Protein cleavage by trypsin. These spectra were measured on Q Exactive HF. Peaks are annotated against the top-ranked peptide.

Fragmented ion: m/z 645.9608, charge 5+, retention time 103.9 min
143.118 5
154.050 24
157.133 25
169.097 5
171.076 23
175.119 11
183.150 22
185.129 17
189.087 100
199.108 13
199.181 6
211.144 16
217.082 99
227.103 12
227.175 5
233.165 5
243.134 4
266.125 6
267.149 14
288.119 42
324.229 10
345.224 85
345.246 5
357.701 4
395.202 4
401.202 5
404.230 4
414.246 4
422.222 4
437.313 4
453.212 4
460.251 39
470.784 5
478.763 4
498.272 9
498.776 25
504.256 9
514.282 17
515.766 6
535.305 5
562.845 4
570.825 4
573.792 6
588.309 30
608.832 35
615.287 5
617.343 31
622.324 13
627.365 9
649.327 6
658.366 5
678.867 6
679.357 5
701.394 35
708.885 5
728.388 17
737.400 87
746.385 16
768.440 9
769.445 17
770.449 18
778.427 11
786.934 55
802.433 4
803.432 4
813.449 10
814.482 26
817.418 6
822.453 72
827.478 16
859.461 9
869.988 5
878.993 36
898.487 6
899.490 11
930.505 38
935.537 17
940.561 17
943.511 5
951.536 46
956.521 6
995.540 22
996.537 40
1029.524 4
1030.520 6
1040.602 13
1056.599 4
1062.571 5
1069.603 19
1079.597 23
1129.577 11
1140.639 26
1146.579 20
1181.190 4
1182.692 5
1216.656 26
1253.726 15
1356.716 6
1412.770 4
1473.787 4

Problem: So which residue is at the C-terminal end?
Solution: Arginine, R.

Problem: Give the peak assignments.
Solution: y1 +R 175.119, y3 +GL 345.224, y4 +N(deam) 460.251, y5 +Q 588.309, y6 +I 701.394, y7 +L 814.482, y8 +H 951.536, y9 +Q 1079.597, y10 +H 1216.656, y10^2 608.832, y11^2 +V 658.366, y12^2 +T 708.885, y13 +G 1473.787, y13^2 737.400, y14^2 +V 786.934, y15^2 +A 822.453, y16^2 +L 878.993, y17^2 +L 935.537, y19^2 +PI 1040.602, y22^2 +PAI 1181.190, b2 +SE 217.082, b3 +A 288.119, b4 +L 401.202, b11 1146.579, b11^2 573.792, b12^2 +P 622.324, b13 +I 1356.716, b13^2 678.867, y9-NH3 1062.571, y13-H2O^2 728.388, y14-NH3^2 778.427, y15-H2O^2 813.449, y16-H2O^2 869.988, a2 189.087, int(AL-CO) 157.133, int(PA) 169.097, int(IP-CO) 183.150, int(AL) 185.129, int(PT) 199.108, int(IL-CO) 199.181, int(IP) 211.144, int(EP) 227.103, int(IL) 227.175, int(LE) 243.134, int(HQ) 266.125, int(IPI) 324.229, int(GTVH) 395.202, int(IPIL) 437.313, int(PTHPA) 504.256, int(PTHPAI) 617.343

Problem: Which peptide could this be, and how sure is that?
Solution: SEALEPTHPAIPILLAVGTVHQHLIQN(deam)GLR
Posterior probability: 0.99

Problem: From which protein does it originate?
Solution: glutamate synthase (ferredoxin) (KK1_032080, A0A151RUY7), residues 711 to 740.

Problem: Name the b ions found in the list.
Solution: b2, b3, b4, b11, b12 and b13.

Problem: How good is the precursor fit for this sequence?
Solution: m/z calculated: 645.9607. Resulting error: +0.2 ppm.